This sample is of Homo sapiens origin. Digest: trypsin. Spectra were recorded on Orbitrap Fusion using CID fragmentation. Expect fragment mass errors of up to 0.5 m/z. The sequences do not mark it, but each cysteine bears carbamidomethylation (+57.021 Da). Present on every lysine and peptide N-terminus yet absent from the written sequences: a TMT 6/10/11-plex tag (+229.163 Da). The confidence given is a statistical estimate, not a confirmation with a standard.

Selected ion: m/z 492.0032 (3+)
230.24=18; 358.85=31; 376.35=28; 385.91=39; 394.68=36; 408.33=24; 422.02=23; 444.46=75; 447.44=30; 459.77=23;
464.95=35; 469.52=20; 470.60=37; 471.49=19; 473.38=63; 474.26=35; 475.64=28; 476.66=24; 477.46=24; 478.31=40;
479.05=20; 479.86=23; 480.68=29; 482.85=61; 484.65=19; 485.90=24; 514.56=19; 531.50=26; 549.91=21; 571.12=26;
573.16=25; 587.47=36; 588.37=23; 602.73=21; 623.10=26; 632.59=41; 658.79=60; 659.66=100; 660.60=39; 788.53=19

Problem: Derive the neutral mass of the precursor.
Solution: Subtract 1.00728 from the m/z and multiply the result by 3: 1472.988 Da.

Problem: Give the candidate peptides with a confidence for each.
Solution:
1. KEVIVAK, fairly confident, 95%

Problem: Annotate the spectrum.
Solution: y1 376.35; y2 447.44; y4 659.66; y6(2+) 444.46; b1 587.47; b2(2+) 358.85; b3(2+) 408.33; b4(2+) 464.95; b5(2+) 514.56; b6(2+) 549.91; y4 13C 660.60

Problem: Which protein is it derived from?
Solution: RAC-alpha serine/threonine-protein kinase (AKT1, P31749), residues 183 to 189.

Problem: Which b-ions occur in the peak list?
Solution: b1, b2, b3, b4, b5 and b6.

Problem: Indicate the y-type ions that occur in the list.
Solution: y1, y2, y4 and y6.

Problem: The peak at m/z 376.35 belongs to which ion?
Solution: At m/z 376.35: y1, corresponding to the last residue (K), charge 1+.